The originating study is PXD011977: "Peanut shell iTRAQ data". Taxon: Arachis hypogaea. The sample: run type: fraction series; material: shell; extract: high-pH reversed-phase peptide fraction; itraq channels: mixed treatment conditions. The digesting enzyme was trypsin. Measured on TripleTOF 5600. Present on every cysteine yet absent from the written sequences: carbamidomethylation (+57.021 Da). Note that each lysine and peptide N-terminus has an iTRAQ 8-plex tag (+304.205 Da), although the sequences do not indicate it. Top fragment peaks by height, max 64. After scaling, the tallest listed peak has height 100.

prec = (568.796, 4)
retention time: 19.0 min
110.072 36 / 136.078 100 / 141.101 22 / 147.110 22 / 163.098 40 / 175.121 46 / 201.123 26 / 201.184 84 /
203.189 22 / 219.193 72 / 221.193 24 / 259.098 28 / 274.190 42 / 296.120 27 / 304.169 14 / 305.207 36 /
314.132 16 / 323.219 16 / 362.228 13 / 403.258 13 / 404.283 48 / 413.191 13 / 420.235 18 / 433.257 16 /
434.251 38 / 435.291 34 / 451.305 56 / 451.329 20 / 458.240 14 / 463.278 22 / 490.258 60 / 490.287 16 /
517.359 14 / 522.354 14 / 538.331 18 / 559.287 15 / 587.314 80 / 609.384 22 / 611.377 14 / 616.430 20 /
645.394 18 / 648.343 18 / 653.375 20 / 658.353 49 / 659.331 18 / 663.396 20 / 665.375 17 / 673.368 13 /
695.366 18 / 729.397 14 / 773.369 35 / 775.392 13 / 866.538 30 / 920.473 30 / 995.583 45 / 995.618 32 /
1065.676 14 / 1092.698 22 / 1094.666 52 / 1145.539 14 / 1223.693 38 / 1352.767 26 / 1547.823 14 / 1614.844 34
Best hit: EKEVEEFDAPSEVR (99%)
PTMs: only the fixed ones
Elemental formula: C85[13C]14H158N24[15N]2O34
Explained intensity: 30%
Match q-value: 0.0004
Protein: Xylulose kinase (Ahy_A07g033302, A0A445C8W8)
Position in protein: 413-426
Observed mass: 2271.155 Da
Fragment matches: y1 at 175.121, y2 at 274.190, internal-PSE at 314.132, b1 at 434.251, y4 at 490.258, y5 at 587.314, y6 at 658.353, y7 at 773.369, b3 at 995.583, b4 at 1094.666, b5 at 1223.693, b6 at 1352.767, b8 at 1614.844